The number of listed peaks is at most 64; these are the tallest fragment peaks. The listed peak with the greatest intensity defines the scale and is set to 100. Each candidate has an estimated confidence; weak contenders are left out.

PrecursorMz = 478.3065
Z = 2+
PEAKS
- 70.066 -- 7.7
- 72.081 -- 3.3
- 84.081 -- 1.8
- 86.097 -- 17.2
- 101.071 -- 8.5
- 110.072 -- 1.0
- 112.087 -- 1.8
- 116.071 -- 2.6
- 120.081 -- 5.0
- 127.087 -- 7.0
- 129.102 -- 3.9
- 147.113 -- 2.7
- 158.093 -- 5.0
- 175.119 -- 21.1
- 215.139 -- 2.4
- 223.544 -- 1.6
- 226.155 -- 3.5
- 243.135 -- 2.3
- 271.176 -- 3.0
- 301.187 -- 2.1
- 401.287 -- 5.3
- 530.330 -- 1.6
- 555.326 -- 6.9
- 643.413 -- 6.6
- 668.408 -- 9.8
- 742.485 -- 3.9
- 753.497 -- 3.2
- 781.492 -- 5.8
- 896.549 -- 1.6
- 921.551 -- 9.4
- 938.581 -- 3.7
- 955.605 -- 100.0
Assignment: [Carbamidomethyl]-RVIELLR
Confidence in the match: leaning
Precursor neutral mass: 954.598 Da
Peak labels: {"72.081": "imm. V", "86.097": "imm. L/I", "112.087": "imm. R-NH3", "158.093": "y1-NH3", "175.119": "y1", "271.176": "y2-NH3", "401.287": "y3", "530.330": "y4", "555.326": "b4", "643.413": "y5", "668.408": "b5", "742.485": "y6", "753.497": "a6", "781.492": "b6", "955.605": "precursor"}

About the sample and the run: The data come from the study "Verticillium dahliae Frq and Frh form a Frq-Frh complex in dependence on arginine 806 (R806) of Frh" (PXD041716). Origin (species): Verticillium dahliae JR2. Mycelia grown 2 days in simulated xylem medium in light; GFP-trap pull-down; chloroform-methanol extraction; trypsin digestion with RapiGest; StageTip cleanup; LC-MS/MS on Q Exactive HF (HCD); MaxQuant/Perseus label-free analysis. Sample details: strain: JR2; material: mycelium; medium: simulated xylem medium; time: 2 days; extract: GFP pull-down eluate. The proteins were cleaved with trypsin. For these measurements the instrument was Q Exactive HF. These are deconvoluted peaks, so an ion of higher charge, the precursor included, can appear at its 1+ m/z.